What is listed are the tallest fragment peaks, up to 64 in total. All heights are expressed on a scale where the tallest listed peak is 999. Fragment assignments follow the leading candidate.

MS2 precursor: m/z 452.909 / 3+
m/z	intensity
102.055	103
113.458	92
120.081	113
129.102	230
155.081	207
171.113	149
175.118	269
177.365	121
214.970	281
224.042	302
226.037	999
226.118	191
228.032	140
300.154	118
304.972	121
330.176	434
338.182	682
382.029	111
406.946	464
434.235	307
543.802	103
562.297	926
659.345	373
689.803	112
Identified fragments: imm E (102.055), b2 (171.113), y1 (175.118), internal-PGA (226.118), b3 (300.154), y7^2+ (330.176), y4 (434.235), y6 (562.297), y7 (659.345)
Shortlist:
1. VAELEGVPGASATR (confidence 0.90)
Molecular formula: C57H97N17O21
Explained intensity: 41%
Bond coverage: 6 of 13
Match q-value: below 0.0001
Precursor neutral mass: 1355.705 Da
Order not shown by the fragments: V1-A2, L4-V7, G9-A10, S11-T13

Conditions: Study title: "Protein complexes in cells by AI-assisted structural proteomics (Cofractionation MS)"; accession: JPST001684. Sampled organism(s): Bacillus subtilis subsp. subtilis str. 168. Conditions of this sample: strain: 168. Proteolysis was carried out with trypsin. The instrument was Q Exactive.